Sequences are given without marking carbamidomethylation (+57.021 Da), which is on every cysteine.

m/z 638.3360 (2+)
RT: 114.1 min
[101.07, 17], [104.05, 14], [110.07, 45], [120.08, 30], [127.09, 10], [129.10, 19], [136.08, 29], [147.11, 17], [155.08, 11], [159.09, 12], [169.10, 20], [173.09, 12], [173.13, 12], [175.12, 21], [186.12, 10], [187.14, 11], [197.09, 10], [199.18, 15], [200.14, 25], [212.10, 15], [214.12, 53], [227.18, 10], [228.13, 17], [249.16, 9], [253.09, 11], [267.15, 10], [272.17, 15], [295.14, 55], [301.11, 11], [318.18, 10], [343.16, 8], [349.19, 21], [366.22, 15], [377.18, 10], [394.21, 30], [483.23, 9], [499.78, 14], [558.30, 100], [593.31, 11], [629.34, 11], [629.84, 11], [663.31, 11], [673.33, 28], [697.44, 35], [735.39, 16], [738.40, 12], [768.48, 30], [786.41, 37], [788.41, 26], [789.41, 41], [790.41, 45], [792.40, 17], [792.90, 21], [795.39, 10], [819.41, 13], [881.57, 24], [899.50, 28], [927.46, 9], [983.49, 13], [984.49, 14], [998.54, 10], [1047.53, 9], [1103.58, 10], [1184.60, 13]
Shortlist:
1. ATGFLLDPATNR (99%)
Precursor error: -3.5 ppm; Explained intensity: 28%; Bonds covered: 6 of 11; Source protein: Desmoplakin spectrin-like domain-containing protein (LOC107050955, A0A8V0Y0I0); Position in protein: 1447-1458; Organism: Gallus gallus; Precursor neutral mass: 1274.657 Da
Fragment ions: {"F immonium": 120.08, "b2-H2O+": 155.08, "b2+": 173.09, "y1+": 175.12, "b3-H2O+": 212.10, "internal-GFL": 318.18, "a4+": 349.19, "b4+": 377.18, "y5+": 558.30, "parent-H2O++": 629.34, "parent-H2O++ isotope": 629.84, "y6+": 673.33, "y7+": 786.41, "y8+": 899.50, "y10+": 1103.58}

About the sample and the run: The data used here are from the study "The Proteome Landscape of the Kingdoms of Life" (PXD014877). Sample conditions: organism: Gallus gallus; fraction: high-pH fraction 7. Proteins were subjected to digestion with trypsin. Run on Q Exactive, fragmented with HCD.